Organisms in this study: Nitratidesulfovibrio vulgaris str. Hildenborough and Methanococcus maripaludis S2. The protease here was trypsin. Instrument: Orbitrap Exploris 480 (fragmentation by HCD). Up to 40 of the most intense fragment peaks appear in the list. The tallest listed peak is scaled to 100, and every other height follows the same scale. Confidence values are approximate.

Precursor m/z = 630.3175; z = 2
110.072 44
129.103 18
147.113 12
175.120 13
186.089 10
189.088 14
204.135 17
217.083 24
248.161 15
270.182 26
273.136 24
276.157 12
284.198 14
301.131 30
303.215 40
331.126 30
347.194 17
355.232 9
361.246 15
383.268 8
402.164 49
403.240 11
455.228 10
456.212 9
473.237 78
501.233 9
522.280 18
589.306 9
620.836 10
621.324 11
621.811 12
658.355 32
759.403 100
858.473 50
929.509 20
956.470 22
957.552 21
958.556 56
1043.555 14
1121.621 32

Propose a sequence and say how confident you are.
SENAVTGKPGDGK 99%

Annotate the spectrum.
129.103 y1-H2O; 147.113 y1; 186.089 internal NA; 189.088 a2; 204.135 y2; 217.083 b2; 331.126 b3; 402.164 b4; 455.228 y5-H2O; 456.212 y5-NH3; 473.237 y5; 501.233 b5; 522.280 y11++; 621.811 parent-NH3++; 658.355 y7; 759.403 y8; 858.473 y9; 929.509 y10; 1043.555 y11

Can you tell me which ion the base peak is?
The annotation at m/z 759.403 is y8, which stands for the last 8 residues (TGKPGDGK), charge 1+.

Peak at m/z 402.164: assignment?
Assignment for m/z 402.164: b4, i.e. the first 4 residues (SENA), charge 1+.